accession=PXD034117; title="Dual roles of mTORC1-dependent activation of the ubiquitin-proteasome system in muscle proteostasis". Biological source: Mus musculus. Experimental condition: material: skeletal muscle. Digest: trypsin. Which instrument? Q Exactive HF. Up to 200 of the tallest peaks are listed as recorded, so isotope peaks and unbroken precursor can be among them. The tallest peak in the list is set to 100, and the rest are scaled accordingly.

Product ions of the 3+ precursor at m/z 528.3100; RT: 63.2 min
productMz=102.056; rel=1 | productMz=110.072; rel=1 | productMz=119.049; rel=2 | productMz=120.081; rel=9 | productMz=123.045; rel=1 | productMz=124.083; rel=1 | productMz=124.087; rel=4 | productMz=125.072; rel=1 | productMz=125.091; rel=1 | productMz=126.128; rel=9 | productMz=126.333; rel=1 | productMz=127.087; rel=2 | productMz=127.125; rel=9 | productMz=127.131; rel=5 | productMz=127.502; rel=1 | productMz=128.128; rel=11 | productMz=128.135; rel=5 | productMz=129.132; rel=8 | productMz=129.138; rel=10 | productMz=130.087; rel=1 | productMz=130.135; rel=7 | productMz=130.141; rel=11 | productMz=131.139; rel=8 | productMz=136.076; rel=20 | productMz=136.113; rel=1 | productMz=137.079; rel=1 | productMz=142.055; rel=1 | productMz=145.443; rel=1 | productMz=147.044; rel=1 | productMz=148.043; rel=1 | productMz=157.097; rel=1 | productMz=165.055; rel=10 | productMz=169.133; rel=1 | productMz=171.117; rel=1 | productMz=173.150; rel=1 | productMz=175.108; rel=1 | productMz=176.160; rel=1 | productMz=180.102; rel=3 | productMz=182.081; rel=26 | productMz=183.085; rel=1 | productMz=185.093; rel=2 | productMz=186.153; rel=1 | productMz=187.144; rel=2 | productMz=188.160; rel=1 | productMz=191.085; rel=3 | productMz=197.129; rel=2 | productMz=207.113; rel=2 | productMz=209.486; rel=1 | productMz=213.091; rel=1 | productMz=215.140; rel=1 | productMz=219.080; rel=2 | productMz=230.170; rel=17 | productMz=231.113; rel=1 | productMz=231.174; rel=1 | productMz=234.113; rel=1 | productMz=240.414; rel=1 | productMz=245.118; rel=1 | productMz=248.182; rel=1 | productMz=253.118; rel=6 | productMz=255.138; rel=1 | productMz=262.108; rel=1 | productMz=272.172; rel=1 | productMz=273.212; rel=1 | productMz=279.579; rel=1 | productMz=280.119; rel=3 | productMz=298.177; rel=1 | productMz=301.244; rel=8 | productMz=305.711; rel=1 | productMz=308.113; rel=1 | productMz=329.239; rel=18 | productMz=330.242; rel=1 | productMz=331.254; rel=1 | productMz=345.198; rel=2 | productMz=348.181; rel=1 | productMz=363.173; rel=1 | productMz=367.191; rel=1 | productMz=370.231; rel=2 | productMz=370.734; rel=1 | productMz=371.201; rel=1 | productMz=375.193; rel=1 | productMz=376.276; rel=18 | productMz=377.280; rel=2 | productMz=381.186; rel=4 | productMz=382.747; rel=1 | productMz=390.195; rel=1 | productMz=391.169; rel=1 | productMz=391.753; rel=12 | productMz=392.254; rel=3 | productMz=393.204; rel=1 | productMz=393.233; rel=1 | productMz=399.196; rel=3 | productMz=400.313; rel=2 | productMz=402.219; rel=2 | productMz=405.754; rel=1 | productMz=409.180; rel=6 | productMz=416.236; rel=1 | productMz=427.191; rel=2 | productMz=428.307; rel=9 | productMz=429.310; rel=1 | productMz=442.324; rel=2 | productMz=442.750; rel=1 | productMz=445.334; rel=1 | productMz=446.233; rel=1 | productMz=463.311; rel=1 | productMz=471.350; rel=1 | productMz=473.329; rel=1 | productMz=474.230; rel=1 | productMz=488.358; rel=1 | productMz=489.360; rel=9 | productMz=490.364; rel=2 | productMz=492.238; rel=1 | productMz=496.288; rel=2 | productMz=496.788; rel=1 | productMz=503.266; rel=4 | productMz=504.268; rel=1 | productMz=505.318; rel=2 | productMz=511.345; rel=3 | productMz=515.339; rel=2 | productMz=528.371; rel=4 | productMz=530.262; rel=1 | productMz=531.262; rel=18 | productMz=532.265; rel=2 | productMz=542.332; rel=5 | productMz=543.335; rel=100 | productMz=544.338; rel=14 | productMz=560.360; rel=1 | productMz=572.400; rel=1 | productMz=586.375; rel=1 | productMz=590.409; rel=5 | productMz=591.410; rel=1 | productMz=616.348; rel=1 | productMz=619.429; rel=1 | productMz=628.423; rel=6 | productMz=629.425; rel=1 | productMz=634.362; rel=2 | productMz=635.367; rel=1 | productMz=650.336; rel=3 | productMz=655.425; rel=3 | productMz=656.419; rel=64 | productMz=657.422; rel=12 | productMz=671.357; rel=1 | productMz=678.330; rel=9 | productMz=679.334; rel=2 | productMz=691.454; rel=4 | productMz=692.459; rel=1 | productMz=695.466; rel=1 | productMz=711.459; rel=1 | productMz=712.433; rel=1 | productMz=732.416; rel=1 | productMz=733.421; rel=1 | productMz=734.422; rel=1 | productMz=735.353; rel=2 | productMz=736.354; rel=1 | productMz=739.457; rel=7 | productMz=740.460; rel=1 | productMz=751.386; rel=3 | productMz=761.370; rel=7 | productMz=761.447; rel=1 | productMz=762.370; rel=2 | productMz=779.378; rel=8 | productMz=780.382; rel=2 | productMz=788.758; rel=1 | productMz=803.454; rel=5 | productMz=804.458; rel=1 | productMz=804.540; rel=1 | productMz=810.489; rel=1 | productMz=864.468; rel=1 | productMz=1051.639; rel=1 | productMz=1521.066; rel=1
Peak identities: [(376.276, "y1 +K[TMT6plex]"), (489.360, "y2 +L"), (590.409, "y3 +T"), (691.454, "y4 +T"), (804.540, "y5 +L"), (345.198, "b1 +[TMT6plex]-D"), (402.219, "b2 +G"), (531.262, "b3 +E"), (678.330, "b4 +F"), (779.378, "b5 +T"), (471.350, "y2-H2O"), (572.400, "y3-H2O"), (761.370, "b5-H2O"), (503.266, "a3"), (650.336, "a4"), (751.386, "a5"), (102.056, "imm E"), (120.081, "imm F"), (230.170, "intact tag"), (126.128, "reporter"), (127.125, "reporter"), (127.131, "reporter"), (128.128, "reporter"), (128.135, "reporter"), (129.132, "reporter"), (129.138, "reporter"), (130.135, "reporter"), (130.141, "reporter"), (131.139, "reporter"), (231.174, "intact tag iso1"), (377.280, "y1 iso1"), (490.364, "y2 iso1"), (504.268, "a3 iso1"), (532.265, "b3 iso1"), (591.410, "y3 iso1"), (679.334, "b4 iso1"), (692.459, "y4 iso1"), (762.370, "b5-H2O iso1"), (780.382, "b5 iso1")]
Peptide: [TMT6plex]-DGEFTLTTLK[TMT6plex], probability 99%
Protein: PALM2-AKAP2 fusion protein (Pakap, O54931)
Taxon: Mus musculus
Residues whose order the peaks leave open: none